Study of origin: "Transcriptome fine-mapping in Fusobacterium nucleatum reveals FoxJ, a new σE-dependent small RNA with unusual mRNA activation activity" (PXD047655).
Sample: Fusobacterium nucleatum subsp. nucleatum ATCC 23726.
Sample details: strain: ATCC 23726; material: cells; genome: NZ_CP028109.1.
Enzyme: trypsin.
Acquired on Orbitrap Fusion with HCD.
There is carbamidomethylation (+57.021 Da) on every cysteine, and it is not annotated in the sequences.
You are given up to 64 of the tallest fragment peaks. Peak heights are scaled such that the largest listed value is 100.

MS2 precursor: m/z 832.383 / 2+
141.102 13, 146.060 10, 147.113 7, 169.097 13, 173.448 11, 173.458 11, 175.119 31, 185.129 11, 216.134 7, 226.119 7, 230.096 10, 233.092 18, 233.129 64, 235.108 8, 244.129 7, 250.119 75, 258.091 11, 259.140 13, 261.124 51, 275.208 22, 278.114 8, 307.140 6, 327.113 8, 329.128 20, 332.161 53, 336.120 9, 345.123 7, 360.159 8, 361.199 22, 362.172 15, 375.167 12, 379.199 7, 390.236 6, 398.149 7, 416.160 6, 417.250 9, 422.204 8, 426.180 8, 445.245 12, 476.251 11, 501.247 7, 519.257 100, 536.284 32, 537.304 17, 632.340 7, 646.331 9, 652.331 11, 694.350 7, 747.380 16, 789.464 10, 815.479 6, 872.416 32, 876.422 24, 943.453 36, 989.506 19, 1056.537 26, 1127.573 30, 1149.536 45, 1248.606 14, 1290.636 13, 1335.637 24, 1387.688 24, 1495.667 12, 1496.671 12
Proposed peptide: APCSVCIETGVEWR (prob. 99%)
Chemical formula: C70H110N20O23S2 | Bonds covered: 10 of 13 | Protein: R-phenyllactate dehydratase, medium subunit (fldB, D5RC20) | Position in protein: 325-338 | Protein's organism: Fusobacterium nucleatum | Order taken from the database: A1-P2, G10-E12
Peak identities: 141.102 = a_2 | 169.097 = b_2 | 175.119 = y_1 | 327.113 = internal PCS-18 | 329.128 = b_3 | 345.123 = internal PCS | 361.199 = y_2 | 398.149 = b_4-18 | 416.160 = b_4 | 646.331 = y_5 | 747.380 = y_6 | 876.422 = y_7 | 989.506 = y_8 | 1149.536 = y_9 | 1248.606 = y_10 | 1335.637 = y_11 | 1495.667 = y_12 | 1496.671 = y_12 M+1
Likely also present: NYPYALAGYDFDKK (2+), giving 147.113 = y_1 | 275.208 = y_2 | 278.114 = b_2 | 375.167 = b_3 | 390.236 = y_3 | 537.304 = y_4 | 652.331 = y_5 | 872.416 = y_7 | 943.453 = y_8 | 1056.537 = y_9 | 1127.573 = y_10 | 1290.636 = y_11 | 1387.688 = y_12